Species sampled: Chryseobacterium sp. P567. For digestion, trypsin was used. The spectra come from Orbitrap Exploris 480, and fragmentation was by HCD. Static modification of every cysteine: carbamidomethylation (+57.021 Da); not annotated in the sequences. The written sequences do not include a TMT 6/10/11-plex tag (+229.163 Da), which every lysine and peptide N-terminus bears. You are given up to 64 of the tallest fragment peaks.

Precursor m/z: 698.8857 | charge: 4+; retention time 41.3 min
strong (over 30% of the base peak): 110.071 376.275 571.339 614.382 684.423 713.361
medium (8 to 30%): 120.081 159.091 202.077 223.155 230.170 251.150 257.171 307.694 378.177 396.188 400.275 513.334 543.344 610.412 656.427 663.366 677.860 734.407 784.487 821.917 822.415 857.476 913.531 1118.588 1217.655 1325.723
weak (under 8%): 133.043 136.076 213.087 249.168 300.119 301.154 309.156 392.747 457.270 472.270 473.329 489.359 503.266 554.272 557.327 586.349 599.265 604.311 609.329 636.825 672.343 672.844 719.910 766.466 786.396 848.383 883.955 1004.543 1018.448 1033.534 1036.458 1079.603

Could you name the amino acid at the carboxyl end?
K = lysine.

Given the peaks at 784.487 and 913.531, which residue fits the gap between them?
The separation is 129.044, consistent with glutamate (E) at residue mass 129.043.

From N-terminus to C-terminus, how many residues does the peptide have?
Residues: 21.

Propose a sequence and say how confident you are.
1. GLPISCFNVHIPDSIEGITHK, high

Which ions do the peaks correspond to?
- immonium H, 110.07
- immonium F, 120.08
- immonium C(cam), 133.04
- internal-PD, 213.09
- internal-HI-28, 223.16
- cleaved tag, 230.17
- internal-HI, 251.15
- y2(2+), 257.17
- internal-PDS, 300.12
- y3(2+), 307.69
- y1, 376.28
- y5(2+), 392.75
- b2, 400.28
- y6(2+), 457.27
- y2, 513.33
- y8(2+), 557.33
- internal-PDSIEG, 599.27
- b4, 610.41
- y3, 614.38
- y10(2+), 663.37
- b10(2+), 677.86
- y11(2+), 719.91
- b11(2+), 734.41
- y5, 784.49
- b6, 857.48
- b14(2+), 883.96
- y6, 913.53
- b7, 1004.54
- b17(2+), 1033.53
- b8, 1118.59
- b9, 1217.66
- y10, 1325.72

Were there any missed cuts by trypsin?
No missed cleavages.